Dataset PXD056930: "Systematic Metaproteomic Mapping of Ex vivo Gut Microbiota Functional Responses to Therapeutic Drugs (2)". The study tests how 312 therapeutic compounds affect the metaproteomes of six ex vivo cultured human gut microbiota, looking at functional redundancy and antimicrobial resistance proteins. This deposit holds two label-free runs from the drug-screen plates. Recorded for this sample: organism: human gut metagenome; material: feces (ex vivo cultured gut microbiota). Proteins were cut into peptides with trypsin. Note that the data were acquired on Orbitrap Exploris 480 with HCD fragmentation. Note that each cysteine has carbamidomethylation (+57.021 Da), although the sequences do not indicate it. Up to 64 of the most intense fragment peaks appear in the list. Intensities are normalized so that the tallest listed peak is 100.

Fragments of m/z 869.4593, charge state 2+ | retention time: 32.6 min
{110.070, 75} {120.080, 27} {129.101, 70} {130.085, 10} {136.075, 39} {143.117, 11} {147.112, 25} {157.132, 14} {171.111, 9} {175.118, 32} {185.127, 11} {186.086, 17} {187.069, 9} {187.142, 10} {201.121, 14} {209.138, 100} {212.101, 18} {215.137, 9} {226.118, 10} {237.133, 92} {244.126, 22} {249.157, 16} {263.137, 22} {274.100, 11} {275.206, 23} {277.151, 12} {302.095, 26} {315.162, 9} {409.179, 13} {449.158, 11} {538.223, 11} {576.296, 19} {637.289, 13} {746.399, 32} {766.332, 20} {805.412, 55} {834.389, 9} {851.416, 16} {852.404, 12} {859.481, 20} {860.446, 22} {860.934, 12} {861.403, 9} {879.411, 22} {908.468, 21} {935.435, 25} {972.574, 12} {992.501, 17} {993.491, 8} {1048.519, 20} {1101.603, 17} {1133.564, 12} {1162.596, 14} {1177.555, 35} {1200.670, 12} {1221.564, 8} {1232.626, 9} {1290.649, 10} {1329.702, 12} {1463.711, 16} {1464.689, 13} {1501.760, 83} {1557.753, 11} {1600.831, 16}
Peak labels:
147.112 → y1
275.206 → y2
576.296 → y5
746.399 → y7
859.481 → y8
972.574 → y9
1101.603 → y10
1200.670 → y11
1329.702 → y12
1501.760 → y14
1600.831 → y15
237.133 → b2
409.179 → b4
538.223 → b5
637.289 → b6
766.332 → b7
879.411 → b8
992.501 → b9
1162.596 → b11
1463.711 → b14
129.101 → y1-H2O
130.085 → y1-NH3
861.403 → b8-H2O
209.138 → a2
851.416 → a8
860.446 → p-H2O++
860.934 → p-NH3++
143.117 → int LG-CO
171.111 → int LG
187.069 → int GE
244.126 → int DK
302.095 → int GDE
110.070 → H immonium
Top hit: HVGDEVEILGLGEDKK
Probability: 0.99
Runners-up: none found
Monoisotopic mass: 1736.8945 Da | Share of listed intensity explained: 62% | Bonds covered: 11 of 15 | Specificity: one end was not made by the enzyme